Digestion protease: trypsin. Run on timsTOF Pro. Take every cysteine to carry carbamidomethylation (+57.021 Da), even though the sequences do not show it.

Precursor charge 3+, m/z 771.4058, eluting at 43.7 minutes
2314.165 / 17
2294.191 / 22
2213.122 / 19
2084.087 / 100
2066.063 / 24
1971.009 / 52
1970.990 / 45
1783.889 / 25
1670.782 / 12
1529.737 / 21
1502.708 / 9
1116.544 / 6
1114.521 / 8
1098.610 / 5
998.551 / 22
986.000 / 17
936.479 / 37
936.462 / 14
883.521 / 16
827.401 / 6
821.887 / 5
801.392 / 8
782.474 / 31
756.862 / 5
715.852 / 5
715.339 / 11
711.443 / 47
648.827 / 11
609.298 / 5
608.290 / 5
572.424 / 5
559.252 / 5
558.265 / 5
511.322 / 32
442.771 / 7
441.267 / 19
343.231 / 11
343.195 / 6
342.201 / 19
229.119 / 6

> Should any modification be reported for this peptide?
None to report.

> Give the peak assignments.
343.231 = y3, 511.322 = y5, 711.443 = y7, 782.474 = y8, 883.521 = y9, 998.551 = y10, 936.462 = y18(2+), 1971.009 = y19, 986.000 = y19(2+), 2084.087 = y20, 2213.122 = y21, 229.119 = b2, 342.201 = b3, 441.267 = b4, 1114.521 = b10, 608.290 = b11(2+), 715.339 = b13(2+), 801.392 = b15(2+), 2066.063 = y20-H2O, 648.827 = b12-H2O(2+), 756.862 = b14-H2O(2+), 1670.782 = b16-H2O, 1783.889 = b17-H2O

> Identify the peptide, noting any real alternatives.
VEIVSMNHGFTVDTASLPAPVK
Confidence in the match: secure
Alternatives: none in contention

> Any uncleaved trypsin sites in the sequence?
None.